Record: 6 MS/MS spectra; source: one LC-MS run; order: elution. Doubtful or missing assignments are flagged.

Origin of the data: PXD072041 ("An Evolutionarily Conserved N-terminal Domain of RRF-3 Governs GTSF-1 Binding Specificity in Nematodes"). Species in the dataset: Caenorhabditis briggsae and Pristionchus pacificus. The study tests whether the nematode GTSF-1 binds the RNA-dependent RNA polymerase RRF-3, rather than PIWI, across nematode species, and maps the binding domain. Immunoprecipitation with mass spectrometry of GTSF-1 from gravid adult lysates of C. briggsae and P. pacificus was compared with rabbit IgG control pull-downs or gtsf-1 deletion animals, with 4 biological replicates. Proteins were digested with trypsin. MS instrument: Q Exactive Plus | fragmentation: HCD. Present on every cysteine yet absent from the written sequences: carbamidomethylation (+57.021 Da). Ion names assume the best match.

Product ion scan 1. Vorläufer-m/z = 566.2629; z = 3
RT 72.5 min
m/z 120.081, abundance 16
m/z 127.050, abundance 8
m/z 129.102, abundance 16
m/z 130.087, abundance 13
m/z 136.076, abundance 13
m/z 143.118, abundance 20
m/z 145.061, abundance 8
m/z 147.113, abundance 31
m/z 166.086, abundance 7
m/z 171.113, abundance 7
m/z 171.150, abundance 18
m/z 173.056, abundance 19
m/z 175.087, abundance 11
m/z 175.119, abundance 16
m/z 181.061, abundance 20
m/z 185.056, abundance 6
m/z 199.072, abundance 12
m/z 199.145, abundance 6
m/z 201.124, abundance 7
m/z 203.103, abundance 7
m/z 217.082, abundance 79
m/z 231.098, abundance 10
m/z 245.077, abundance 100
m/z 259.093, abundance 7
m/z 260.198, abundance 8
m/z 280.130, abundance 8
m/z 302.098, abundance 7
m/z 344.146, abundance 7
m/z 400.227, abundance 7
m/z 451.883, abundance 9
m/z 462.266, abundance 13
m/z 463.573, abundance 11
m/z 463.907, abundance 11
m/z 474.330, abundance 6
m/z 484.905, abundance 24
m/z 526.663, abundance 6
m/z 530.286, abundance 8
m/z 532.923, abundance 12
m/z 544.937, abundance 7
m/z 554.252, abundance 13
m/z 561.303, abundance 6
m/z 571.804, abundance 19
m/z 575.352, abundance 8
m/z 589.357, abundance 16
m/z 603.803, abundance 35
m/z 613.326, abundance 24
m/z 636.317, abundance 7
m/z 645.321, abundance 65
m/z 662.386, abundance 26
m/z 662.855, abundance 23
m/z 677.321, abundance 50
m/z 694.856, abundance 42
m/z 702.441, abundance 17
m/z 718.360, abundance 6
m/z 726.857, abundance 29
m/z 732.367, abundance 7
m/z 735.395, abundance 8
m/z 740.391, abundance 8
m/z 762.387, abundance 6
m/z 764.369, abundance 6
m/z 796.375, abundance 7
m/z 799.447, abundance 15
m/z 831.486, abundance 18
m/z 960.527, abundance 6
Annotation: 175.119: y1; 462.266: y4; 575.352: y5; 662.386: y6; 799.447: y7; 400.227: y7(2+); 530.286: y9(2+); 677.321: y11(2+); 451.883: y11(3+); 726.857: y12(2+); 484.905: y12(3+); 245.077: b2; 344.146: b3; 645.321: y11-64(2+); 694.856: y12-64(2+); 217.082: a2
Call: DEVMM(diox)M(ox)LHSLSSIR
Posterior probability: 30%
Other candidates: DEVM(ox)M(diox)MLHSLSSIR - 30%; DEVM(ox)MM(diox)LHSLSSIR - 30%

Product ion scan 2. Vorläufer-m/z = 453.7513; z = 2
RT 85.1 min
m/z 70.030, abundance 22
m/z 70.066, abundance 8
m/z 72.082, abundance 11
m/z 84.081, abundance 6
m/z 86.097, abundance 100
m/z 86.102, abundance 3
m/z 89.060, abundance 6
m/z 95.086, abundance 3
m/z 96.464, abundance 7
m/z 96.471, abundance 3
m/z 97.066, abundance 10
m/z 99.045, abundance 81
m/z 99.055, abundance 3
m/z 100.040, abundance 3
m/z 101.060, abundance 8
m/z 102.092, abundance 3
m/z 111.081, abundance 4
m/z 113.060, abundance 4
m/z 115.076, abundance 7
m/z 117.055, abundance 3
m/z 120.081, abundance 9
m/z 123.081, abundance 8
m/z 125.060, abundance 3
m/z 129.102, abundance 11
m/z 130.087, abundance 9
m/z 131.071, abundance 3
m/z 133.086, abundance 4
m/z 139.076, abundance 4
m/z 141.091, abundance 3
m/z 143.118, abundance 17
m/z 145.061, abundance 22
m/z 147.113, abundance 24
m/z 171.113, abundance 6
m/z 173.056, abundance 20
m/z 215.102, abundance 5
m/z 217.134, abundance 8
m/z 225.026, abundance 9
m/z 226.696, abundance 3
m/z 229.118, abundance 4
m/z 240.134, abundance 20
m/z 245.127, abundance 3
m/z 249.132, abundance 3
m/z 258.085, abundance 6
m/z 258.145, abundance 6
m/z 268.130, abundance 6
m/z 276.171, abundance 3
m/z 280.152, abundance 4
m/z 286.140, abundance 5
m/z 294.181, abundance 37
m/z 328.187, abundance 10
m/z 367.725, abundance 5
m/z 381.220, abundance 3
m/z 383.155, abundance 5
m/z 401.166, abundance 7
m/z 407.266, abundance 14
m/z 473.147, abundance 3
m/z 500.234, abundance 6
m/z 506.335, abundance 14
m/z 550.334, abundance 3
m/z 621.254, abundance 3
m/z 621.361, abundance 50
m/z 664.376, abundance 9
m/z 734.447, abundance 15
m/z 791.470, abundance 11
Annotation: 147.113: y1; 294.181: y2; 407.266: y3; 506.335: y4; 621.361: y5; 734.447: y6; 367.725: y6(2+); 791.470: y7; 173.056: b2; 286.140: b3; 401.166: b4; 500.234: b5; 129.102: y1-18; 130.087: y1-17; 276.171: y2-18; 268.130: b3-18; 383.155: b4-18; 145.061: a2; 258.145: a3; 143.118: GL-28 internal; 171.113: GL internal; 215.102: DV internal; 229.118: LD internal; 328.187: LDV internal; 72.082: Imm-V; 84.081: Imm-K-17; 86.097: Imm-L/I; 120.081: Imm-F
Call: N(deam)GLDVIFK
Posterior probability: 99%
Other candidates: nothing close
Formula: C42H67N9O13
Monoisotopic mass: 905.4858 Da

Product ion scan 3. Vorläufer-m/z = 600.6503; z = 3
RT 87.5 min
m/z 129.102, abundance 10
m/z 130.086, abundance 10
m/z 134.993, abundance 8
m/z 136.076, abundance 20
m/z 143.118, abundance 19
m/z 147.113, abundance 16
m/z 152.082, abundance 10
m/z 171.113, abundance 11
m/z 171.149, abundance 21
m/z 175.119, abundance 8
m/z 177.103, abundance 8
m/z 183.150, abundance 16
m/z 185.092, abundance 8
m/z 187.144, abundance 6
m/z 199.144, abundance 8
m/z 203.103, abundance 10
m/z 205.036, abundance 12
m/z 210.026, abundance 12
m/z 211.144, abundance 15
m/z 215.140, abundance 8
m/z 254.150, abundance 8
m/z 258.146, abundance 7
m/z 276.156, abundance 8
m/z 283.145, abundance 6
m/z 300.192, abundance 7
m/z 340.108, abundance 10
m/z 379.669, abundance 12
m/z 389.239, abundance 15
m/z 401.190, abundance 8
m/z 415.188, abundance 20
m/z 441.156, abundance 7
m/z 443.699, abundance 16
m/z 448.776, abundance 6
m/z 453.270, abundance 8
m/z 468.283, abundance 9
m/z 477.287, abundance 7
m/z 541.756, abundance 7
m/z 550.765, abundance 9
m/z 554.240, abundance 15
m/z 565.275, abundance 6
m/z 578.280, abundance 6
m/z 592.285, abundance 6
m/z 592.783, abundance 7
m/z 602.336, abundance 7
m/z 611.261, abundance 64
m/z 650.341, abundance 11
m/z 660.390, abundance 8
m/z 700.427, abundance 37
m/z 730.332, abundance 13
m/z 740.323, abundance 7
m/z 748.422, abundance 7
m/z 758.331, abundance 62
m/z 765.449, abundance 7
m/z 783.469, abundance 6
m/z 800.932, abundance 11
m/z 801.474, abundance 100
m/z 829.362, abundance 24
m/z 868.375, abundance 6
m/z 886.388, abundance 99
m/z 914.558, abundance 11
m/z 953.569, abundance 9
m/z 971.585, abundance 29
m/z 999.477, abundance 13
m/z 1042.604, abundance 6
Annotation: 147.113: y1; 276.156: y2; 389.239: y3; 300.192: y5(2+); 700.427: y6; 801.474: y7; 914.558: y8; 971.585: y9; 340.108: b2; 441.156: b3; 554.240: b4; 611.261: b5; 758.331: b6; 379.669: b6(2+); 829.362: b7; 415.188: b7(2+); 886.388: b8; 443.699: b8(2+); 999.477: b9; 550.765: b10(2+); 129.102: y1-18; 130.086: y1-17; 258.146: y2-18; 783.469: y7-18; 448.776: y8-18(2+); 953.569: y9-18; 477.287: y9-18(2+); 740.323: b6-18; 868.375: b8-18; 541.756: b10-18(2+); 592.285: b11-18(2+); 152.082: a1; 730.332: a6; 143.118: IG-28 internal; 171.113: IG internal; 183.150: PL-28 internal; 185.092: TT-18 internal; 187.144: TI-28 internal; 203.103: TT internal; 211.144: PL internal; 215.140: TI internal; 453.270: PLLE internal; 592.783: b11-18(2+) iso1
Call: (ac)-HCTIGFAGLTTPLLEK
Posterior probability: 75%
Other candidates: nothing close

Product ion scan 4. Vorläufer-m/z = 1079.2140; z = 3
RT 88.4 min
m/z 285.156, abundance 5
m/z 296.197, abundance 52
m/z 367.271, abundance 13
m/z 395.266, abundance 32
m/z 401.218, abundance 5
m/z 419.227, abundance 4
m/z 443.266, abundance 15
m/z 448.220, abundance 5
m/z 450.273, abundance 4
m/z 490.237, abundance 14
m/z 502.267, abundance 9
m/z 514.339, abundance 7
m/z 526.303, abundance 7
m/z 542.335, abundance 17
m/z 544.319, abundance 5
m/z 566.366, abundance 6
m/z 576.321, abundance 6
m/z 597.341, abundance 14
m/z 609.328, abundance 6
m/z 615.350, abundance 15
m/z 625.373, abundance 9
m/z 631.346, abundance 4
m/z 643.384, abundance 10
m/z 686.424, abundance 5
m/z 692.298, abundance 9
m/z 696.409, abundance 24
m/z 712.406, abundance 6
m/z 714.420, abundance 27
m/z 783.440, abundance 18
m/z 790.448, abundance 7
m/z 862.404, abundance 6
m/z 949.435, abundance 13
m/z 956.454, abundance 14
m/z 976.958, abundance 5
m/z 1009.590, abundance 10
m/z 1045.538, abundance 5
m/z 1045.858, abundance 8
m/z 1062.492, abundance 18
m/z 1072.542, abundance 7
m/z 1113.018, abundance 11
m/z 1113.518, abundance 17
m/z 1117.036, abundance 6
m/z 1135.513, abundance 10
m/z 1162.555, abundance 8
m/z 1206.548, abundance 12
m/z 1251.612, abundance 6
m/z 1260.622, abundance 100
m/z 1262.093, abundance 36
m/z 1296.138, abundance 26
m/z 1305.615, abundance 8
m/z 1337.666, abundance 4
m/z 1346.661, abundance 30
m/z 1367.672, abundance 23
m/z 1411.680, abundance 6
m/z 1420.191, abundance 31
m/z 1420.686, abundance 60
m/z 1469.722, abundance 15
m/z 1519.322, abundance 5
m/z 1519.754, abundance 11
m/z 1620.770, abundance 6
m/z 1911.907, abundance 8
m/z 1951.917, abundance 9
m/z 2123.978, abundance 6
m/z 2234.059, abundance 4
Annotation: 490.237: y4; 692.298: y6; 862.404: y8; 949.435: y9; 1135.513: y10; 1206.548: y11; 1305.615: y12; 1620.770: y15; 1911.907: y18; 956.454: y18(2+); 2123.978: y20; 1062.492: y20(2+); 1113.018: y21(2+); 1162.555: y22(2+); 1260.622: y24(2+); 1296.138: y25(2+); 1346.661: y26(2+); 1420.191: y27(2+); 1469.722: y28(2+); 296.197: b3; 395.266: b4; 542.335: b5; 643.384: b6; 714.420: b7; 1251.612: y24-18(2+); 1411.680: y27-17(2+); 625.373: b6-18; 696.409: b7-18; 367.271: a4; 514.339: a5; 686.424: a7; 1072.542: prec-18(3+); 419.227: VFTA internal; 443.266: PVVF internal; 609.328: PVVTPD internal; 615.350: PVVFTA internal; 1113.518: y21(2+) iso1; 1420.686: y27(2+) iso1
Call: VPVVFTAPVVTPDGPHSLDVAWSAVSDSNNR picked at isotope +2
Posterior probability: 99%
Other candidates: nothing close
Formula: C144H221N39O46
Monoisotopic mass: 3232.6153 Da

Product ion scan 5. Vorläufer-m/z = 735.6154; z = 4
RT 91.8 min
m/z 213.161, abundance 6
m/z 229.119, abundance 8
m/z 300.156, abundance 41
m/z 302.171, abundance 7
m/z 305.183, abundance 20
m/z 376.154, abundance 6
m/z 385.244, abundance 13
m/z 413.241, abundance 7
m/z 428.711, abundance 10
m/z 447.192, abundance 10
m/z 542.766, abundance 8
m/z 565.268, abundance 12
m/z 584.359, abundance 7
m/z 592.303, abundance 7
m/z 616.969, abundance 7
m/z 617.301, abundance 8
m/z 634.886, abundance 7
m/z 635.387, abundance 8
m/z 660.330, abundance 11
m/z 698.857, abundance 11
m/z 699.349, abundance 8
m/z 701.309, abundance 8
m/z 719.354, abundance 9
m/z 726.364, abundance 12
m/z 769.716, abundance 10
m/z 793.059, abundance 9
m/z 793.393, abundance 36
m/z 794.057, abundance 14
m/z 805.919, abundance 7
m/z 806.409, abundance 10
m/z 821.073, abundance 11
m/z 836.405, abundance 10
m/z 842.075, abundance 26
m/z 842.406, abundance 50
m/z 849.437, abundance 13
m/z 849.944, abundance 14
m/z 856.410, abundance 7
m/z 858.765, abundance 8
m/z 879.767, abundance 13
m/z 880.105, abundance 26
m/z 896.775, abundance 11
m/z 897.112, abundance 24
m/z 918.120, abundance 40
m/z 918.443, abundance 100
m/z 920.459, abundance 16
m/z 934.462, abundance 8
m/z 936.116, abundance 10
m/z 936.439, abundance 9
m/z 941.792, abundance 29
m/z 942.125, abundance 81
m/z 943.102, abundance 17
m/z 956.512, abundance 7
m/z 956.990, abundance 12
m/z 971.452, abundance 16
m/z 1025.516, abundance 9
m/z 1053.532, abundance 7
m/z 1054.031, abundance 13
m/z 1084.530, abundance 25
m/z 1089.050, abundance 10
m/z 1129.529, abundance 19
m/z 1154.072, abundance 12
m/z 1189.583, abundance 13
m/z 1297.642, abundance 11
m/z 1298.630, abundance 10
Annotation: 305.183: y3; 719.354: y7; 856.410: y8; 428.711: y8(2+); 971.452: y9; 1084.530: y10; 542.766: y10(2+); 592.303: y11(2+); 1297.642: y12; 698.857: y13(2+); 805.919: y15(2+); 849.437: y16(2+); 1053.532: y20(2+); 1089.050: y21(2+); 726.364: y21(3+); 793.059: y23(3+); 842.075: y24(3+); 879.767: y25(3+); 918.120: y26(3+); 941.792: y27(3+); 300.156: b3; 413.241: b4; 897.112: b26(3+); 918.443: b18-17(2+); 385.244: a4; 213.161: IV internal; 229.119: DI internal; 302.171: STI internal; 376.154: DIM(ox) internal; 447.192: ADIM(ox) internal; 793.393: y23(3+) iso1; 842.406: y24(3+) iso1; 849.944: y16(2+) iso1; 880.105: y25(3+) iso1; 942.125: y27(3+) iso1; 1054.031: y20(2+) iso1
Call: IADIM(ox)AEAGHDVSTIVNVIDHEVADGTK picked at isotope +3
Posterior probability: 90%
Other candidates: IADIM(ox)AEAGHDVSTIVN(deam)VIDHEVADGTK picked at isotope +2 - 5%
Formula: C124H202N34O46S
Monoisotopic mass: 2935.4233 Da

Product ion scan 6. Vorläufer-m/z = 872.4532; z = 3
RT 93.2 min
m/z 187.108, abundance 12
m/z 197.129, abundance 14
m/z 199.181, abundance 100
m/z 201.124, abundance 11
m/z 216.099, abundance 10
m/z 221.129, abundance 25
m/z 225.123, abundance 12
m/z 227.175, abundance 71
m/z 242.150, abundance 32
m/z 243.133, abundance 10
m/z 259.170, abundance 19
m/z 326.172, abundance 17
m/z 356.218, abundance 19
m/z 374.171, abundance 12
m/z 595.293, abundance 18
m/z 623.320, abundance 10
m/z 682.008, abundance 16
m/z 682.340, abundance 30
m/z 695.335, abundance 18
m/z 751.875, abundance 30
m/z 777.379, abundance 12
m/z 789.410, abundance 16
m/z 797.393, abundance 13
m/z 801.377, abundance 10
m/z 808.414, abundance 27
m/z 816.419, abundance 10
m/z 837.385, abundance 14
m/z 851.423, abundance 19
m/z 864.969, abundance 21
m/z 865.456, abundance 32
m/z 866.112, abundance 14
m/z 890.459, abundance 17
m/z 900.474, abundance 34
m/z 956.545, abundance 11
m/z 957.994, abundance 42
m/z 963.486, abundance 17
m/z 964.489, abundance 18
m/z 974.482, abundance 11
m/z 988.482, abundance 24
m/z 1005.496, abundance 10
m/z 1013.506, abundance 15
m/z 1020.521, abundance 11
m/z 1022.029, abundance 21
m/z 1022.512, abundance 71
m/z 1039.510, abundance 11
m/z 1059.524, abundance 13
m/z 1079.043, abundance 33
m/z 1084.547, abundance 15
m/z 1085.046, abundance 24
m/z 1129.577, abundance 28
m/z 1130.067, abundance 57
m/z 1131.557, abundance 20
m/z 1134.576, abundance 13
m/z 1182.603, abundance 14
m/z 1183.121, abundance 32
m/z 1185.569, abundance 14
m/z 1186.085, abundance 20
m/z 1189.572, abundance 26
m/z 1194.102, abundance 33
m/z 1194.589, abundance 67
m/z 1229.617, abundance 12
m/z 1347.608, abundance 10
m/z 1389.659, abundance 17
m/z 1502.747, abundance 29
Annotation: 623.320: y5; 851.423: y7; 988.482: y8; 1059.524: y9; 1229.617: y11; 1389.659: y12; 695.335: y12(2+); 1502.747: y13; 751.875: y13(2+); 808.414: y14(2+); 864.969: y15(2+); 900.474: y16(2+); 957.994: y17(2+); 1022.029: y18(2+); 1079.043: y19(2+); 1129.577: y20(2+); 1194.102: y21(2+); 227.175: b2; 356.218: b3; 1013.506: y18-17(2+); 1185.569: y21-17(2+); 682.340: b6-17; 199.181: a2; 866.112: prec-17(3+); 216.099: TN internal; 225.123: LE-18 internal; 242.150: VAA internal; 243.133: LE internal
Call: LLETNQDALILCVAAHDIGEYVR picked at isotope +2
Posterior probability: 99%
Other candidates: nothing close
Formula: C114H185N31O37S
Monoisotopic mass: 2612.3268 Da